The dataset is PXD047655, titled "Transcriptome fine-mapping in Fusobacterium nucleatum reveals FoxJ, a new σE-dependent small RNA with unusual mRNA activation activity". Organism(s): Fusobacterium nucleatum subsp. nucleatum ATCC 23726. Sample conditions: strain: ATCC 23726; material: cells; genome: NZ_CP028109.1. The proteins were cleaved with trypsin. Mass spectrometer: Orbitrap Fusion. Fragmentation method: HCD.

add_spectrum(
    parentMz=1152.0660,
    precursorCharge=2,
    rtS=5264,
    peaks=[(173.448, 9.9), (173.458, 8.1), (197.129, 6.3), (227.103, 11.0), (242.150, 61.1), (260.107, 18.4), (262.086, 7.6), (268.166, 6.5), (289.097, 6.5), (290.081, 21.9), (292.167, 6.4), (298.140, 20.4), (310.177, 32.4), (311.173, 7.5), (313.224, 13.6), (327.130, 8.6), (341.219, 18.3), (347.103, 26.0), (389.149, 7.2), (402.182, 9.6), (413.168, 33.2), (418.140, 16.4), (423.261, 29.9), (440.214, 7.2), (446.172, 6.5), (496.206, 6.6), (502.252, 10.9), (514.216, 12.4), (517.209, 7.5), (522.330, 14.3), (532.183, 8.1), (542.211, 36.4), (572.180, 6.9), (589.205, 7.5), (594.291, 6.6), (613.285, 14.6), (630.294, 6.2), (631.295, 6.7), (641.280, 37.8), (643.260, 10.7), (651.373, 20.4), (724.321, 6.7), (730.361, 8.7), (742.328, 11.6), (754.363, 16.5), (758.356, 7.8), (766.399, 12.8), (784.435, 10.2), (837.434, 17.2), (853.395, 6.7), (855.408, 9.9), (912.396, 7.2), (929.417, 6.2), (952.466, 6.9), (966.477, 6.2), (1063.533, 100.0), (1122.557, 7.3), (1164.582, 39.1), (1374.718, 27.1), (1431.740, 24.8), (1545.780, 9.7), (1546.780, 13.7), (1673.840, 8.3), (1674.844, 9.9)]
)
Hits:
  AGIVC(cam)EGANGPITPEADEVLYK (confidence 0.99)
PTMs: carbamidomethylation on C5
Precursor error: +1.0 ppm
Matched intensity: 76%
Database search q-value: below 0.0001
Protein match: Glutamate dehydrogenase (gluD, D5RE87)
Protein positions: 314-335
Organism: Fusobacterium nucleatum
Observed mass: 2302.117 Da
Order taken from the database: A1-I3, C5-E6, G7-A8, P11-I12, Y21-K22
What each peak is: 227.103 = internal PE, 242.150 = b3, 260.107 = internal VC(cam), 262.086 = internal C(cam)E-CO, 268.166 = internal GPI, 290.081 = internal C(cam)E, 292.167 = y2-H2O, 298.140 = internal PEA, 310.177 = y2, 313.224 = a4, 341.219 = b4, 347.103 = internal C(cam)EG, 389.149 = internal VC(cam)E, 413.168 = internal PEAD, 418.140 = internal C(cam)EGA, 423.261 = y3, 446.172 = internal VC(cam)EG, 522.330 = y4, 542.211 = internal PEADE, 630.294 = b6, 641.280 = internal PEADEV, 651.373 = y5, 730.361 = a8, 758.356 = b8, 766.399 = y6, 837.434 = y7, 912.396 = b10-NH3, 929.417 = b10, 966.477 = y8, 1063.533 = y9, 1164.582 = y10, 1374.718 = y12, 1431.740 = y13, 1545.780 = y14, 1546.780 = y14 iso1, 1673.840 = y16, 1674.844 = y16 iso1